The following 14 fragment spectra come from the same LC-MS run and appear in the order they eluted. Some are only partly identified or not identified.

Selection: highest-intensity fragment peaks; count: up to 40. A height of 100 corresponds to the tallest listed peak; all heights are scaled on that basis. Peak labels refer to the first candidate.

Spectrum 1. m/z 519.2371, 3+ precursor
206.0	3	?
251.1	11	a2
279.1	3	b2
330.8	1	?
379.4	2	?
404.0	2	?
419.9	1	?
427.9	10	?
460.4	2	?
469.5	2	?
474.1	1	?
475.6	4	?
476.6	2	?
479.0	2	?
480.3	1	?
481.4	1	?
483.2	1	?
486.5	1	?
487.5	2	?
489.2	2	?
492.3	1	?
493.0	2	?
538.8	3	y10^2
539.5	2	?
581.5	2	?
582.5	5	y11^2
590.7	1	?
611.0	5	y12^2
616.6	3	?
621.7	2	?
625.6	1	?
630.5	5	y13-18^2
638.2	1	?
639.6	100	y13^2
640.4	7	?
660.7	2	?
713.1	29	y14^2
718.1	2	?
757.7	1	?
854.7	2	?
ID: MFGGSGTSSRPSS[+27.9949]NR (0.25) / MFGGSGTSSRPS[+27.9949]SNR (0.25) / MFGGSGTS[+27.9949]SRPSSNR (0.15) / MFGGSGTSS[+27.9949]RPSSNR (0.15) / none of these (0.20)
Too few site-determining ions to place the modification firmly.
Precursor neutral mass: 1554.689 Da

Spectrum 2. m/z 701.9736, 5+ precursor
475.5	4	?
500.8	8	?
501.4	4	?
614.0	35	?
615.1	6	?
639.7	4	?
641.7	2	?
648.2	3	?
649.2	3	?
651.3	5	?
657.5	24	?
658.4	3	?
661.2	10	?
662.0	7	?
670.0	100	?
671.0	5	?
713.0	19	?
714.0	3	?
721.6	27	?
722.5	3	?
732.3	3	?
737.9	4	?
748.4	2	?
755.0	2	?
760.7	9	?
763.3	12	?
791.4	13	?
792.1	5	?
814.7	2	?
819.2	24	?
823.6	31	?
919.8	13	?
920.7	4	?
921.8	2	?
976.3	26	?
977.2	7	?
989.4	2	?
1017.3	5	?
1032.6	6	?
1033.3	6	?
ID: unassigned
Precursor neutral mass: 3504.832 Da

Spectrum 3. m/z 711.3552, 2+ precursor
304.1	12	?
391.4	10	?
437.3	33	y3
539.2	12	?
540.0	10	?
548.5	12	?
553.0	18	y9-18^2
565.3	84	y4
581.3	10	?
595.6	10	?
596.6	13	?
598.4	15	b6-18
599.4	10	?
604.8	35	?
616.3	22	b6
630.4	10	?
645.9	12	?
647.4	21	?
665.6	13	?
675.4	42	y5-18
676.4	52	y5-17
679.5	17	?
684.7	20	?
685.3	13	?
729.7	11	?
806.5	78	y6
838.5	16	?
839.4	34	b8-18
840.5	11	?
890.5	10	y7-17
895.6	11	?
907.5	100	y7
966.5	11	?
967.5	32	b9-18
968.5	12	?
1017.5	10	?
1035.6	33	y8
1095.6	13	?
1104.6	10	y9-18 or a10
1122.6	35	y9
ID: LGESQTLQQFS[+27.9949]R (0.85) / none of these (0.15)
PTMs: formylation on S11 | Monoisotopic mass: 1420.6947 Da | Precursor neutral mass: 1420.696 Da

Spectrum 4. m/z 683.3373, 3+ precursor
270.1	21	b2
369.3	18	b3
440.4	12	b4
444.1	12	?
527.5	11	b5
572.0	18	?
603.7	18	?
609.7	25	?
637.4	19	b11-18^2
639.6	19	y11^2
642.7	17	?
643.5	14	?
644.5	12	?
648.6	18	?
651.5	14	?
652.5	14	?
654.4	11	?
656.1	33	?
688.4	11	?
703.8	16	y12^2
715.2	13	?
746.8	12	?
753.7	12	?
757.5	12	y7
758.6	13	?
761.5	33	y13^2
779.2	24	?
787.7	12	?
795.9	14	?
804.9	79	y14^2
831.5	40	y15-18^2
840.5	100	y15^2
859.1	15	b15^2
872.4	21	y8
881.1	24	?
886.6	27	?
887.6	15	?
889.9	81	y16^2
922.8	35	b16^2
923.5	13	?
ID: [+27.9949]-LQVASDENYKDPTNLQGK (0.85) / none of these (0.15)
PTMs: formylation on the N-terminus | Monoisotopic mass: 2046.9858 Da | Precursor neutral mass: 2046.990 Da

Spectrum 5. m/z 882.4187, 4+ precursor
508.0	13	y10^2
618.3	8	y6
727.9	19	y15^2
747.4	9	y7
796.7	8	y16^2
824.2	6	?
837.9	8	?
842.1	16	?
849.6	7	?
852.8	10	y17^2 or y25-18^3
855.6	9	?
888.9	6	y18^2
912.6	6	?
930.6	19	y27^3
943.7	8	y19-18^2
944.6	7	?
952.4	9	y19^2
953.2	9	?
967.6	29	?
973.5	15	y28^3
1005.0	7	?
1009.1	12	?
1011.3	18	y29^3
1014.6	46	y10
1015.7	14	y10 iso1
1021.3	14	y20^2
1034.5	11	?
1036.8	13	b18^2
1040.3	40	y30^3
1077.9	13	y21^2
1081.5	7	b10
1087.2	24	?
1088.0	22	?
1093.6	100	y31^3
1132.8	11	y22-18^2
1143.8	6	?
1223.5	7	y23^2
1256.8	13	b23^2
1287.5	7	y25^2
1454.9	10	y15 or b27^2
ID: TM[+15.9949]C[+57.0215]SLQESGAYQLHQALHPSAGQPGLETEAAAR isolated at M+1 (0.80) / TM[+15.9949]C[+57.0215]SLQESGAYQLHQ[+0.9840]ALHPSAGQPGLETEAAAR (0.05) / TM[+15.9949]C[+57.0215]SLQESGAYQ[+0.9840]LHQALHPSAGQPGLETEAAAR (0.05)
The 1 Da shift has two readings: isotope or deamidation.
Taxon: Mus musculus | Precursor neutral mass: 3525.646 Da (M+1 peak)

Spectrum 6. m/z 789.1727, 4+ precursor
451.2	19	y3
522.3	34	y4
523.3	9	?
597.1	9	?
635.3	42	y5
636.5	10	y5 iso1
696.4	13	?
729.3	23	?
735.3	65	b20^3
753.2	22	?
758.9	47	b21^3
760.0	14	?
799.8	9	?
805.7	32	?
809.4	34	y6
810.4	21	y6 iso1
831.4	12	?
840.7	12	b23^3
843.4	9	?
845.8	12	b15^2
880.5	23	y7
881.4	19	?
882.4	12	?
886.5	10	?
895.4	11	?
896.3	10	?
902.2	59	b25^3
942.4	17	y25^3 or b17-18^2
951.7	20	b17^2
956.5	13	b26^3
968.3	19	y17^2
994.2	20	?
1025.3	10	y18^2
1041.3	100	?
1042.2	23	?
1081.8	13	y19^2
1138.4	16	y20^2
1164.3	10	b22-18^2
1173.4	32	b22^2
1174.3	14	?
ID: NSKPIHTTILNPHVHVIGEDAAC[+71.0371]IAYIR (0.70) / none of these (0.30)
Precursor neutral mass: 3152.662 Da

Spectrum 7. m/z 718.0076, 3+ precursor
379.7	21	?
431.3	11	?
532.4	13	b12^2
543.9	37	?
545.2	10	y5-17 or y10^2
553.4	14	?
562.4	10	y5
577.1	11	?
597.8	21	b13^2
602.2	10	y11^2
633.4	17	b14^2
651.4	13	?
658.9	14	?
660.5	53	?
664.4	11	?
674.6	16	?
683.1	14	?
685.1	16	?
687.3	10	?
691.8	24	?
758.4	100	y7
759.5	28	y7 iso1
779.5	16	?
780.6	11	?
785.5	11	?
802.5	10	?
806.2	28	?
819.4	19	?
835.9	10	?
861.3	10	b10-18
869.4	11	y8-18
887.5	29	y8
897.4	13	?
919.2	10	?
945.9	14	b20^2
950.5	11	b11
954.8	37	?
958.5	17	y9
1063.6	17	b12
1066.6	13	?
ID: STGSMSVASAALMAEPVQN[+0.9840]GSR (0.80) / STGSMSVASAALMAEPVQ[+0.9840]NGSR (0.05) / none of these (0.15)
Too few site-determining ions to place the modification firmly.
Taxon: Mus musculus | Precursor neutral mass: 2151.001 Da

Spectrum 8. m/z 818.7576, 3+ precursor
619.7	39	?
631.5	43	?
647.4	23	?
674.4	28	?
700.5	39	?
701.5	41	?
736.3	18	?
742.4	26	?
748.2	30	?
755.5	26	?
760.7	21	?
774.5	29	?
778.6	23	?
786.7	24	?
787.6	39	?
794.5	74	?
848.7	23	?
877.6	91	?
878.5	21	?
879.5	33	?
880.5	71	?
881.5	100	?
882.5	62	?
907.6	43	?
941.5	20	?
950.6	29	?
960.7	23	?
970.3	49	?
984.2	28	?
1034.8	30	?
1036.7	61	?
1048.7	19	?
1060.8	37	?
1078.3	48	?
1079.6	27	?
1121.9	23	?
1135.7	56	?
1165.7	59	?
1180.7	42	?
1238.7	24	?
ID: no peptide assigned
Precursor neutral mass: 2453.251 Da

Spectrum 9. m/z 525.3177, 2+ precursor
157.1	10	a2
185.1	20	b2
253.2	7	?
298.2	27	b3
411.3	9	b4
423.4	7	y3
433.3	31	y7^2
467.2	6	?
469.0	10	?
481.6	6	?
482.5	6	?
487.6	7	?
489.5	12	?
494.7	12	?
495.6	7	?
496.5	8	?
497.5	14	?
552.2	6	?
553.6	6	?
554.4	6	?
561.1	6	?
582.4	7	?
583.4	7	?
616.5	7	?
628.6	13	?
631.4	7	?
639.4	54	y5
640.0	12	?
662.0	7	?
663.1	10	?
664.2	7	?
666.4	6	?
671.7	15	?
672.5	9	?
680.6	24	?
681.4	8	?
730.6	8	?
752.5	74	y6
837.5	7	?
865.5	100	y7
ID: ALLLST[+27.9949]YIK (0.75) / ALLLS[+27.9949]TYIK (0.15)
Too few site-determining ions to place the modification firmly.
Precursor neutral mass: 1048.621 Da

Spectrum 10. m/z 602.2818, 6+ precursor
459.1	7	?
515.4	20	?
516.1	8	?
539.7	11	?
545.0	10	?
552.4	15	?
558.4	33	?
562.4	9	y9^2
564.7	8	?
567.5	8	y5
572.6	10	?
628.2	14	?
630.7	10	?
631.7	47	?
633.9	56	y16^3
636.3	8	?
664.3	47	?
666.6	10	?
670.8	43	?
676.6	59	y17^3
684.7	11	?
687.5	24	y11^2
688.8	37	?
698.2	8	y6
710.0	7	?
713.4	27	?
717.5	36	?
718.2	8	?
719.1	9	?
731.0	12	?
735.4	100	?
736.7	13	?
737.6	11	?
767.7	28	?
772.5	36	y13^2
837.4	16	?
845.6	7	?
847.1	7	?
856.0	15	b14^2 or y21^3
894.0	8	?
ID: EYYS[+27.9949]EADASHC[+57.0215]IQQILEAVLHC[+57.0215]HQMGVVHR (0.10) / EYYSEADAS[+27.9949]HC[+57.0215]IQQILEAVLHC[+57.0215]HQMGVVHR (0.10) / [+27.9949]-EYYSEADASHC[+57.0215]IQQILEAVLHC[+57.0215]HQMGVVHR (0.10) / none of these (0.70)
Too few site-determining ions to place the modification firmly.
Precursor neutral mass: 3607.647 Da

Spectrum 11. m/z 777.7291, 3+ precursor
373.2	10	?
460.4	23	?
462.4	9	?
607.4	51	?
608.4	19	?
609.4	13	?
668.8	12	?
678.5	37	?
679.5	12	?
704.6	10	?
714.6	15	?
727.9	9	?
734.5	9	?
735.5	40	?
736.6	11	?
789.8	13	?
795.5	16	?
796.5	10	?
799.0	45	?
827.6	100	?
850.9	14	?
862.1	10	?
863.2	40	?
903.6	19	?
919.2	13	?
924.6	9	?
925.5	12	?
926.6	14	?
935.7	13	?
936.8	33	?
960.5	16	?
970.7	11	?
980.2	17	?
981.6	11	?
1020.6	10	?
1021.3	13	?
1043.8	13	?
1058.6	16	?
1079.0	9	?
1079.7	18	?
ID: unidentified
Precursor neutral mass: 2330.165 Da

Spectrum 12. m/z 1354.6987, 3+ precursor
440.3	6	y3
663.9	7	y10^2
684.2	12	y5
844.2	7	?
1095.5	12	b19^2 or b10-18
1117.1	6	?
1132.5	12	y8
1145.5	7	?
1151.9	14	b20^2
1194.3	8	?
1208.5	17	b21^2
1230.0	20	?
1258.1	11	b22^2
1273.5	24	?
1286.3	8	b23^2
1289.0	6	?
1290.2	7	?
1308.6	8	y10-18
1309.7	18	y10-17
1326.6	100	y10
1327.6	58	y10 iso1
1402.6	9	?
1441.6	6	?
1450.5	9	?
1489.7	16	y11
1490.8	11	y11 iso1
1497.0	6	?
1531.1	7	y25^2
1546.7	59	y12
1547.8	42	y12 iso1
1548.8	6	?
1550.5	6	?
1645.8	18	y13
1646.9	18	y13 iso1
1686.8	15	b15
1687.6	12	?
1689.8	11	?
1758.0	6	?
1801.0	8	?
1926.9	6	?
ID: KDPYGKPVDLWAC[+57.0215]GVILYILLVGYPPFWDEDQHR isolated at M+2 (0.90)
PTMs: carbamidomethylation on C13 | Monoisotopic mass: 4059.0393 Da | Precursor neutral mass: 4061.074 Da (M+2 peak)

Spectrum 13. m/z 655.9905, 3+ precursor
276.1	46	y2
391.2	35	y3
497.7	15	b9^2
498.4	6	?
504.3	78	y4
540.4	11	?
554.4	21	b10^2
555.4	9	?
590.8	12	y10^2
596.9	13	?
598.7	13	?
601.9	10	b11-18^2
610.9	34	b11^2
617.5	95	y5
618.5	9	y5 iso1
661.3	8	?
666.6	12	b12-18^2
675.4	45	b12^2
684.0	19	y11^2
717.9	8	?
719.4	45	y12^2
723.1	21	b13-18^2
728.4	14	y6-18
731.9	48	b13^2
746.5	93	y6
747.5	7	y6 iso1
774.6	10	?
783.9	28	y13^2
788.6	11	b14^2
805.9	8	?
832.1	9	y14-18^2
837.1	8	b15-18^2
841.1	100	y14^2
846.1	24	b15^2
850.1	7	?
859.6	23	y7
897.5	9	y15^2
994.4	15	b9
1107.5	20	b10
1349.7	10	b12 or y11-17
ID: DGLNEAWADLLELIDTR, carrying a sodium ion in place of a proton (+21.982 Da) at an undetermined site (0.90)
Precursor neutral mass: 1964.950 Da

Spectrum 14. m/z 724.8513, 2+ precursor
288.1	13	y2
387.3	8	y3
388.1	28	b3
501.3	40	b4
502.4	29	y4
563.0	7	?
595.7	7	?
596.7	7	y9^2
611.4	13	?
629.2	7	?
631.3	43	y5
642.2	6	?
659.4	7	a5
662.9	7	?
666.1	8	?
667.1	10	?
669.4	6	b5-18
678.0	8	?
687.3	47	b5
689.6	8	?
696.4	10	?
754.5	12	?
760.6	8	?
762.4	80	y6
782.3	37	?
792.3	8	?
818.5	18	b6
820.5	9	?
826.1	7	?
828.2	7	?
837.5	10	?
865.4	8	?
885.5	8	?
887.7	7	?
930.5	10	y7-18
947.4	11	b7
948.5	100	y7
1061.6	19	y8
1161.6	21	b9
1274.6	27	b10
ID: [+27.9949]-DLMLWMEDVIR (0.90)
PTMs: formylation on the N-terminus | Monoisotopic mass: 1447.6840 Da | Precursor neutral mass: 1447.688 Da

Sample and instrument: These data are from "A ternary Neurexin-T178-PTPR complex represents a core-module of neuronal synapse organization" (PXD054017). The study's record names Mus musculus and Rattus norvegicus. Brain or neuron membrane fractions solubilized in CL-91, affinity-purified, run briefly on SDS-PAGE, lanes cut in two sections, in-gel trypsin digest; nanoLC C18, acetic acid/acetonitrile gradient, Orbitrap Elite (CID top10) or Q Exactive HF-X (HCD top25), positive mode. Experimental condition: material: brain membrane fraction; treatment: control IgG affinity purification; method: Orbitrap Elite, CID top10. The protease here was trypsin. Fragmentation was done with CID. Fragment masses are of low resolution, good to about 0.5 m/z.